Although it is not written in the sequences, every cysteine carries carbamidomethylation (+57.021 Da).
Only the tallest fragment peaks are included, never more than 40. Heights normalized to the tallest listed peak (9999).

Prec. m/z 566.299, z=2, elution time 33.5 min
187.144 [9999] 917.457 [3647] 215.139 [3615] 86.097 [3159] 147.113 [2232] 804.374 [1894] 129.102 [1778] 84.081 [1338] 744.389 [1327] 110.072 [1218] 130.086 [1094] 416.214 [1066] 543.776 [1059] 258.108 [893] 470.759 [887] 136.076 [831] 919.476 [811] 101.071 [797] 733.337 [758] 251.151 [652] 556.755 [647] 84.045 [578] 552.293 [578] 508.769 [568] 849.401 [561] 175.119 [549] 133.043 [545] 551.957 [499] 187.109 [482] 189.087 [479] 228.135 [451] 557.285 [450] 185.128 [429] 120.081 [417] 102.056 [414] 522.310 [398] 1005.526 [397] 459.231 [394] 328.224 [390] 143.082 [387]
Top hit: TILAENDEVK
ID confidence: good, 90%
Other possibilities: none in contention
PTMs: none | Chemical formula: C48H82N12O19 | Theoretical neutral mass: 1130.5819 Da | Cleavages seen: 4 of 9 | Protein's organism: Homo sapiens | Neutral mass: 1130.583 Da
Identified fragments:
187.144 [9999][a2] 917.457 [3647][y8] 215.139 [3615][b2] 86.097 [3159][imm(L/I)] 147.113 [2232][y1] 804.374 [1894][y7] 129.102 [1778][y1-H2O] 84.081 [1338][imm(K-NH3)] 744.389 [1327][unknown] 110.072 [1218][unknown] 130.086 [1094][y1-NH3] 416.214 [1066][unknown] 543.776 [1059][unknown] 258.108 [893][unknown] 470.759 [887][unknown] 136.076 [831][unknown] 919.476 [811][unknown] 101.071 [797][unknown] 733.337 [758][y6] 251.151 [652][unknown] 556.755 [647][unknown] 84.045 [578][imm(E-H2O)] 552.293 [578][unknown] 508.769 [568][unknown] 849.401 [561][unknown] 175.119 [549][unknown] 133.043 [545][unknown] 551.957 [499][unknown] 187.109 [482][unknown] 189.087 [479][unknown] 228.135 [451][unknown] 557.285 [450][unknown] 185.128 [429][int LA] 120.081 [417][unknown] 102.056 [414][imm(E)] 522.310 [398][unknown] 1005.526 [397][unknown] 459.231 [394][y8 2+] 328.224 [390][b3] 143.082 [387][unknown]

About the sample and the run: The biological source of the sample is Homo sapiens. Experimental condition: strain: U2OS; treatment: untreated; time: 0 h; extract: His10-SUMO-2 conjugate purification (denaturing). Protein digestion was performed with trypsin. Ion dissociation was performed by HCD.